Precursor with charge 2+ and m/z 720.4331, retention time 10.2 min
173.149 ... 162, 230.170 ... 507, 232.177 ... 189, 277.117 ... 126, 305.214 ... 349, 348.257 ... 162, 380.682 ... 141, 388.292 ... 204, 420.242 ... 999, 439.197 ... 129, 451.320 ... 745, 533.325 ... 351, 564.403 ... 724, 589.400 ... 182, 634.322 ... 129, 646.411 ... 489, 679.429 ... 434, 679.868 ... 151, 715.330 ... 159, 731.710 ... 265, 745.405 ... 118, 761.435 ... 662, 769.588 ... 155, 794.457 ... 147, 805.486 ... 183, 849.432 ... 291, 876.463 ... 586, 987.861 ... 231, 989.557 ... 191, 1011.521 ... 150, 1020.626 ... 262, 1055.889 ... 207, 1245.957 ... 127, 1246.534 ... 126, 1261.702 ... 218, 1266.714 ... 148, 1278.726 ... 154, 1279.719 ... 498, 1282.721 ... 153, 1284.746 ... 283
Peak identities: {"y1 +K(+304.21)": 451.320, "y2 +L": 564.403, "y3 +D": 679.429, "y4 +D": 794.457, "y6 +LL": 1020.626, "b1 +(+304.21)-D": 420.242, "b2 +L": 533.325, "b3 +L": 646.411, "b4 +D": 761.435, "b5 +D": 876.463, "tag ion": 305.214}
Candidate peptides:
- (+304.21)-DLLDDLK(+304.21): likely, 70%
- (+304.21)-DLIDDLK(+304.21): long shot, 25%
These differ only by I and L, which have the same mass.

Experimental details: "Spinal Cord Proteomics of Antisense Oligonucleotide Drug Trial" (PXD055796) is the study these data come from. Origin (species): Homo sapiens. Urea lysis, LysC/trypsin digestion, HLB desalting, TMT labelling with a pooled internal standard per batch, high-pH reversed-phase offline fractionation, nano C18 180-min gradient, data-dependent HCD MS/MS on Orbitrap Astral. Sample details: run type: fraction series; material: spinal cord tissue; extract: high-pH reversed-phase peptide fraction; fraction: 62. The digestion used trypsin. The fragmentation method was HCD, and the measurements were made on Orbitrap Astral.